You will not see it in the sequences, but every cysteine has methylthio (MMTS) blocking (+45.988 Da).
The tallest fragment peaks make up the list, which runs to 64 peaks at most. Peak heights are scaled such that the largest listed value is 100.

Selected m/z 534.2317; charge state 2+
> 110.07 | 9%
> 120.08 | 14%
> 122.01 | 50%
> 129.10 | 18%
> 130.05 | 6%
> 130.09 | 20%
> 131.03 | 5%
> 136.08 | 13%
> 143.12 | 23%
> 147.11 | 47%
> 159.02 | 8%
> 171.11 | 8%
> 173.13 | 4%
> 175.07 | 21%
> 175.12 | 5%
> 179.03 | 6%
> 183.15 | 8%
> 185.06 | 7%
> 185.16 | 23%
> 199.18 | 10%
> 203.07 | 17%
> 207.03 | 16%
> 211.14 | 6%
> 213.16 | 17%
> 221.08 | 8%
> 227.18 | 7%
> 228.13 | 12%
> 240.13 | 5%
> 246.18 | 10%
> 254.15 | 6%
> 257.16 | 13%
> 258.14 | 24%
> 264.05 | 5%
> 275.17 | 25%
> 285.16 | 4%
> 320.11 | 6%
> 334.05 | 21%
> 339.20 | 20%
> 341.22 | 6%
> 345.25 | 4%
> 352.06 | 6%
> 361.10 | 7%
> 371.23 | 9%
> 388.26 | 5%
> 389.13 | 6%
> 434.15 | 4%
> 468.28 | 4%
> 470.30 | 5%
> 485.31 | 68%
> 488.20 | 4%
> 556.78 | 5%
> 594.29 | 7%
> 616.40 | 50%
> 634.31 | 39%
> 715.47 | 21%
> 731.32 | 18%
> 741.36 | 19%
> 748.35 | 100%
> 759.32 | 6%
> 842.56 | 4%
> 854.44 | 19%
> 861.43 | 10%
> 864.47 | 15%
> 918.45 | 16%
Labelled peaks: 147.11 is y1; 275.17 is y2; 388.26 is y3; 485.31 is y4; 634.31 is y5; 748.35 is y6; 861.43 is y7; 918.45 is y8; 207.03 is b2; 320.11 is b3; 434.15 is b4; 129.10 is y1-H2O; 130.09 is y1-NH3; 257.16 is y2-H2O; 258.14 is y2-NH3; 371.23 is y3-NH3; 468.28 is y4-NH3; 731.32 is y6-NH3; 122.01 is a1; 179.03 is a2; 143.12 is int(GI-CO); 171.11 is int(GI); 183.15 is int(PI-CO); 211.14 is int(PI); 228.13 is int(IN); 264.05 is int(NC); 285.16 is int(GIN); 339.20 is int(PIQ); 488.20 is int(CPIQ)
Best match: CGINCPIQK
Assignment confidence: 99%
Alternative assignments: n/a
Modifications: only the fixed ones | Chemical formula: C42H74N12O12S4 | Mass error: +5.3 ppm | Explained intensity: 60% | Bonds covered: 8 of 8 | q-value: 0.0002 | From protein: NPC intracellular cholesterol transporter 2 (Npc2, F7FJQ3) | Position in protein: 127-135 | Taxon: Rattus norvegicus

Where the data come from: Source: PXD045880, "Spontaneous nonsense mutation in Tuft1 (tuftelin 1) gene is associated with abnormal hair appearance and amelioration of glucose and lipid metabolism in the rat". The sample analysed here came from Rattus norvegicus. Experimental condition: strain: BXH6 recombinant inbred; material: liver; genotype: wild type. For digestion, trypsin was used. For these measurements the instrument was Orbitrap Exploris 480 and fragmentation was done by HCD.